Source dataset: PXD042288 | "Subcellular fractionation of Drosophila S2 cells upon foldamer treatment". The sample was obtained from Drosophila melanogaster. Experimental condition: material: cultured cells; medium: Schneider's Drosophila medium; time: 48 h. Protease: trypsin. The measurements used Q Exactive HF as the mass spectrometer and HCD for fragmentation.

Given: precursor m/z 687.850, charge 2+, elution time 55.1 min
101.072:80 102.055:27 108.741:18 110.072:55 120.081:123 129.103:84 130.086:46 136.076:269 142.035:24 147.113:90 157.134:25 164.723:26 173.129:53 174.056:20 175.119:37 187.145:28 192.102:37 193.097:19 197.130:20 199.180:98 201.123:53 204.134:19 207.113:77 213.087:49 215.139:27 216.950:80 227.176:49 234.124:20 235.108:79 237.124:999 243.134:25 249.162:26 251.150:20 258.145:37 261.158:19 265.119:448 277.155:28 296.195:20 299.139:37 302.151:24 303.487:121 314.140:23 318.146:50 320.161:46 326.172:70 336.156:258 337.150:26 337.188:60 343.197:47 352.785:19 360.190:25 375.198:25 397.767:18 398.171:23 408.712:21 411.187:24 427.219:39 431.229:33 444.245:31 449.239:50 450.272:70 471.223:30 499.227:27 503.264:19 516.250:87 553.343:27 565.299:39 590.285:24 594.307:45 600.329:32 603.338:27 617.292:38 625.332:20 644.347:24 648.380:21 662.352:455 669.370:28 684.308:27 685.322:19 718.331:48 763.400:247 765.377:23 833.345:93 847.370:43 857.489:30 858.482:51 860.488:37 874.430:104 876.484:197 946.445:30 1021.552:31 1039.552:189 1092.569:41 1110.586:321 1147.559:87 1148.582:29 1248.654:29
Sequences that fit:
- TYAYLTPDLW(kyn)K (fairly high, 90%)
Mods: oxidation to kynurenine on W10; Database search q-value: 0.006; Protein match: Small ribosomal subunit protein uS5 (RpS2, P31009); Protein positions: 230-240; Neutral mass: 1373.685 Da; Order taken from the database: T1-Y2
Fragment ions: y1 (147.113) | y2 (337.188) | y3 (450.272) | y4 (565.299) | y5 (662.352) | y6 (763.400) | y7 (876.484) | y8 (1039.552) | y9 (1110.586) | b2 (265.119) | b3 (336.156) | y1-H2O (129.103) | y1-NH3 (130.086) | y2-NH3 (320.161) | y5-H2O (644.347) | y9-H2O (1092.569) | b3-H2O (318.146) | a2 (237.124) | int. LT-CO (187.145) | int. LT-H2O (197.130) | int. YA-CO (207.113) | int. PD (213.087) | int. LT (215.139) | int. YA (235.108) | int. YL-CO (249.162) | int. YL (277.155) | int. PDL (326.172) | int. YAY (398.171) | int. LTPD (427.219) | int. AYLT (449.239) | int. PDLW(kyn) (516.250) | imm(Y) (136.076)